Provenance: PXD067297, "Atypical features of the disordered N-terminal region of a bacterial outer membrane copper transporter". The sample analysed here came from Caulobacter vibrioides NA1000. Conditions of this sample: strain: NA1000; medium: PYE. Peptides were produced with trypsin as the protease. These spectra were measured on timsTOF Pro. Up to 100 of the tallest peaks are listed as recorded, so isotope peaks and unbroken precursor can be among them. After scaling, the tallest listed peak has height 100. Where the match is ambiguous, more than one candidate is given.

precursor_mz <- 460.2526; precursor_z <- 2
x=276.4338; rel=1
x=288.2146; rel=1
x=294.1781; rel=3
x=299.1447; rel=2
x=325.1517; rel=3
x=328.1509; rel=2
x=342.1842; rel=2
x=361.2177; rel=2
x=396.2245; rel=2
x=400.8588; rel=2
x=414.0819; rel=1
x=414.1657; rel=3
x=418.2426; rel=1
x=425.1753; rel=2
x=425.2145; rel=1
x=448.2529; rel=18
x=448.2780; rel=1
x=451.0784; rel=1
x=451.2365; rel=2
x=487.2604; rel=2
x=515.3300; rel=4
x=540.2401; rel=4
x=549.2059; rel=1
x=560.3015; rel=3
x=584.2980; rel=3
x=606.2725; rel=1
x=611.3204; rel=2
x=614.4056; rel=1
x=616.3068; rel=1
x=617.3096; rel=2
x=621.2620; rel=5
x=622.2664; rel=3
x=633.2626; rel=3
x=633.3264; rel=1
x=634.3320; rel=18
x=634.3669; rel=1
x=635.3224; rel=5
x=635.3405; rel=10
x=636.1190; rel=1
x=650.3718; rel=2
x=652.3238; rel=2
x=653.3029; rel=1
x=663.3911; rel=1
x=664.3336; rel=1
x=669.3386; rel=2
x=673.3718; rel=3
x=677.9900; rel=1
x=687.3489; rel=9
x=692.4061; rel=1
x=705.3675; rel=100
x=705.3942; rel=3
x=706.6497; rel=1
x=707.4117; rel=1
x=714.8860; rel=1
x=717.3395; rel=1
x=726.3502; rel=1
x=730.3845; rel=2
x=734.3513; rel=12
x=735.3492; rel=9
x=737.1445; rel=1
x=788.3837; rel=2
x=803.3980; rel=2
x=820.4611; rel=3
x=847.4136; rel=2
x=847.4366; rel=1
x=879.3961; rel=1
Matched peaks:
361.2177	y3+
448.2529	y4+
634.3320	y5+
705.3675	y6+
617.3096	y5-NH3+
687.3489	y6-H2O+
635.3405	y5+ isotope
Proposed sequence: TIAWSSVR 99%
Molecular formula: C41H66N12O12; Bond coverage: 4 of 7; Taxon: Caulobacter vibrioides; Order not shown by the fragments: T1-I2, S6-R8